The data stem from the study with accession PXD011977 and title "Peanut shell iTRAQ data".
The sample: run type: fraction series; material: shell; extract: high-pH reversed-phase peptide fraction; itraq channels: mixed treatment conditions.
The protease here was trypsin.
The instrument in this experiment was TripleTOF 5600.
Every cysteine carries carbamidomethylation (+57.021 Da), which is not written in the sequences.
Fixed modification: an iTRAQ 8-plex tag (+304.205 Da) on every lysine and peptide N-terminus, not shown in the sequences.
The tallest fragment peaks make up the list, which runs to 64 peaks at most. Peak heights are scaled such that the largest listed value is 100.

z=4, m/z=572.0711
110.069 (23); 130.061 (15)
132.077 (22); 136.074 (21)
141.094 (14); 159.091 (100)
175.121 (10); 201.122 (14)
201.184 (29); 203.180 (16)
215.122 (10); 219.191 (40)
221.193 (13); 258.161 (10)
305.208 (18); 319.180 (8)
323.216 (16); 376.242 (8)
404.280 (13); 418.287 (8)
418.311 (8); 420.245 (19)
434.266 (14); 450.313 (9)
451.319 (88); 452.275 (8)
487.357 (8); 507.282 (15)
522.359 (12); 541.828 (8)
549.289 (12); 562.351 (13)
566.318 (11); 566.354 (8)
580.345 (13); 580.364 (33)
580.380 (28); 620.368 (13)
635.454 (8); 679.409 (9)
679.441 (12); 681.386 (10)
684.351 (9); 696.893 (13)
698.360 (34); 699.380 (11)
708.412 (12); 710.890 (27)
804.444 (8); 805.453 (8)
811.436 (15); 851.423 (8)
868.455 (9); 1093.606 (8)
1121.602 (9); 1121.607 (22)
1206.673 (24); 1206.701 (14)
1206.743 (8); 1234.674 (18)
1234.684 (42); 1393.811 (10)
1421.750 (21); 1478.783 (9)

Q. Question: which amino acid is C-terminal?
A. Lysine (K).

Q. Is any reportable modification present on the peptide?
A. None.

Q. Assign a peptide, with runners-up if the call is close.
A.
1. DEYRVPGLWWVEK, confident

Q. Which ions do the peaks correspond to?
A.
  159.091 imm. W
  451.319 y1+
  580.364 y2+
  710.890 b9++
  136.074 imm. Y
  420.245 b1+
  1234.674 b8+
  562.351 y2-H2O+
  549.289 b2+
  679.441 y3+
  1121.602 b7+
  684.351 a3+
  868.455 b4+
  851.423 b4-NH3+
  1093.606 a7+

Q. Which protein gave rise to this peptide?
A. Phospholipase A1 (Ahy_B03g066632, A0A445A4R0), residues 378 to 390 (not unique: other genes encoding it, 1).

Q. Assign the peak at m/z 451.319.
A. The identity of the m/z 451.319 peak is y1+: the last residue (K), charge 1+.